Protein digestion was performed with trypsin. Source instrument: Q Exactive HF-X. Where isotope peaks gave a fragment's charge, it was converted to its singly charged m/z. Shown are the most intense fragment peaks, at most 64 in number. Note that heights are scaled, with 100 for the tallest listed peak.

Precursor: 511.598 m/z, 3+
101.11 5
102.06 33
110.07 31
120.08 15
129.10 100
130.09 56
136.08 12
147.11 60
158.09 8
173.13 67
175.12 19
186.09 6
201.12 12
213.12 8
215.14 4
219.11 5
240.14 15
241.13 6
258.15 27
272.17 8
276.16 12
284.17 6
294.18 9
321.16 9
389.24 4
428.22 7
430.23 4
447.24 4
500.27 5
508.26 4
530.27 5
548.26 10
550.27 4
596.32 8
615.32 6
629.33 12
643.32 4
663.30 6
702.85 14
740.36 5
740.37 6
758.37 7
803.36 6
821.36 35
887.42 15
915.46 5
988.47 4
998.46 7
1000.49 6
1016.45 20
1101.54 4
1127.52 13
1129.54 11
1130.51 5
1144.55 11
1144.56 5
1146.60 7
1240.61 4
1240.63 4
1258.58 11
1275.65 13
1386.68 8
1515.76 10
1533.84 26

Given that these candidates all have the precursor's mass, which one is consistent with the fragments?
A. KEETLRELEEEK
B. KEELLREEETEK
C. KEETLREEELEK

KEETLREEELEK, choice C. Matched b and y ions per candidate: 8 for A, 9 for B and 11 for C.

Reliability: very high, 99%
Assigned peaks:
y1	147.11
y2	276.16
y3	389.24
y9	1146.60
y10	1275.65
y11 2+	702.85
b2	258.15
b8 2+	508.26
b9	1144.55
b10 2+	629.33
b11	1386.68
y1-H2O	129.10
y1-NH3	130.09
y4-H2O	500.27
y7-NH3	915.46
b2-H2O	240.14
b9-NH3	1127.52
b10-NH3	1240.61
a1	101.11
E immonium	102.06